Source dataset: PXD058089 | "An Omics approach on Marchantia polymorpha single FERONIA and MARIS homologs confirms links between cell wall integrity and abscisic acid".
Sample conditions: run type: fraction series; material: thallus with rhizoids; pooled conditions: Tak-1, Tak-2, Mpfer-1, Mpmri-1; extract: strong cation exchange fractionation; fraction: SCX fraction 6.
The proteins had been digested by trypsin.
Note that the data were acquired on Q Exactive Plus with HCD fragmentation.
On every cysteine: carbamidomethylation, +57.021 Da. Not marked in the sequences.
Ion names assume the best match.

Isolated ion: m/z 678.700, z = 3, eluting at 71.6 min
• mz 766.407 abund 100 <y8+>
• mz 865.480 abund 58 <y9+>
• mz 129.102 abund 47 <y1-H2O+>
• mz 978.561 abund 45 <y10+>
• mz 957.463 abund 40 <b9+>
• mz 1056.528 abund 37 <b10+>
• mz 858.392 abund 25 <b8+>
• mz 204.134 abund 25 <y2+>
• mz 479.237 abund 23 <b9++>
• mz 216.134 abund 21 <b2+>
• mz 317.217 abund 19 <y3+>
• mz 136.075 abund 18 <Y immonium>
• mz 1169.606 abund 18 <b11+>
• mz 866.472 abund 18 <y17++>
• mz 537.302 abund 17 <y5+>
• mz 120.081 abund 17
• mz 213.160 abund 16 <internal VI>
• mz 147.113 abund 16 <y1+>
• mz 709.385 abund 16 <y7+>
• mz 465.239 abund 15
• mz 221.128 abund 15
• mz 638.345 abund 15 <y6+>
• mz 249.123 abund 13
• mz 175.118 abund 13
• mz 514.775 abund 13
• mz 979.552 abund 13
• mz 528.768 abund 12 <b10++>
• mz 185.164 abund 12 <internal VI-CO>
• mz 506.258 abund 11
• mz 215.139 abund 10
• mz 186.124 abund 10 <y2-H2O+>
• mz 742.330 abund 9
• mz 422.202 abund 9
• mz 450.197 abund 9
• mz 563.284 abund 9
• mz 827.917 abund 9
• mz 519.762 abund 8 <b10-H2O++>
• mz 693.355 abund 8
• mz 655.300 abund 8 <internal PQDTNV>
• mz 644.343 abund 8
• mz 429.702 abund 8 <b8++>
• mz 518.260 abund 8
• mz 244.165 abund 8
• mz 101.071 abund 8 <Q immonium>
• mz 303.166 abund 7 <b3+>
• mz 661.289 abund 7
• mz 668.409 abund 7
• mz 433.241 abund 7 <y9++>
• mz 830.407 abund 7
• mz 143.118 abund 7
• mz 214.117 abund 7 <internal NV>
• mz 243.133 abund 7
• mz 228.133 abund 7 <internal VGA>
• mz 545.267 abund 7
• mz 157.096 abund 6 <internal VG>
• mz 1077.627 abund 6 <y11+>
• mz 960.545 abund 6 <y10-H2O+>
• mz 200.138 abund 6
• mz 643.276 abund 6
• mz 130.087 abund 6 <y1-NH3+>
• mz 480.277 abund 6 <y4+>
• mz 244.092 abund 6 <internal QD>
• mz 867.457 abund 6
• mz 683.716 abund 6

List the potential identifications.
1) SKSPQDTNVVIVGATGYIGK - firm, 99%

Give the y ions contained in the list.
y1, y2, y3, y4, y5, y6, y7, y8, y9, y10, y11 and y17.